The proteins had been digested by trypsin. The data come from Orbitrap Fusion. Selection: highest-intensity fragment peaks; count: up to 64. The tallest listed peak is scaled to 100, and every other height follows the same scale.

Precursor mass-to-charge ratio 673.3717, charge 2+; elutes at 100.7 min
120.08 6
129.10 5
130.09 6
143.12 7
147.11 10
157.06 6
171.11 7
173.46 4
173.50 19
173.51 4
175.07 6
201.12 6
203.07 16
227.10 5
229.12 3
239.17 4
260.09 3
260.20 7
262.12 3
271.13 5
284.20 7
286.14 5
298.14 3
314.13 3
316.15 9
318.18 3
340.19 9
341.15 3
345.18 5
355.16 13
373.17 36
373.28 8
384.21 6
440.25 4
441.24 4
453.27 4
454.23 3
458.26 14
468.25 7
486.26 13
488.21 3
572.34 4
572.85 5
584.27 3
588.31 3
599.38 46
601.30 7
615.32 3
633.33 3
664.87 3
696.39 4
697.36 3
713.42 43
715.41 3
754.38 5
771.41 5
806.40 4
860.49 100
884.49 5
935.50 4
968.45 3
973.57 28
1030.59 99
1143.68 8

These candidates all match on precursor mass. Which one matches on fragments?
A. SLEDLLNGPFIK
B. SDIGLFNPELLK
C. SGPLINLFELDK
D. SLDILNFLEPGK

The answer is B, SDIGLFNPELLK. Matched b and y ion counts: 3 for A, 15 for B, 1 for C and 4 for D.

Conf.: secure, 99%
Ions assigned: y7 = 860.49, y9 = 1030.59, y5 = 599.38, y6 = 713.42, b4 = 373.17, y8 = 973.57, b2 = 203.07, a5 = 458.26, b5 = 486.26, b4-H2O = 355.16, y1 = 147.11, internal PEL = 340.19, b3 = 316.15, y3 = 373.28, y10 = 1143.68, internal IG = 171.11, y2 = 260.20, b5-H2O = 468.25, internal IG-CO = 143.12, internal IGL = 284.20, internal DI-CO = 201.12, F immonium = 120.08, a2 = 175.07, y1-NH3 = 130.09, internal PE = 227.10, y1-H2O = 129.10, internal DIG = 286.14, a4 = 345.18, y10++ 13C = 572.85, internal PELL = 453.27, y6-NH3 = 696.39, y10++ = 572.34, internal FN = 262.12, internal NPEL = 454.23, b3-H2O = 298.14, internal NPE = 341.15, b6 = 633.33, internal FNPE = 488.21, b6-H2O = 615.32, internal GLF = 318.18, internal DI = 229.12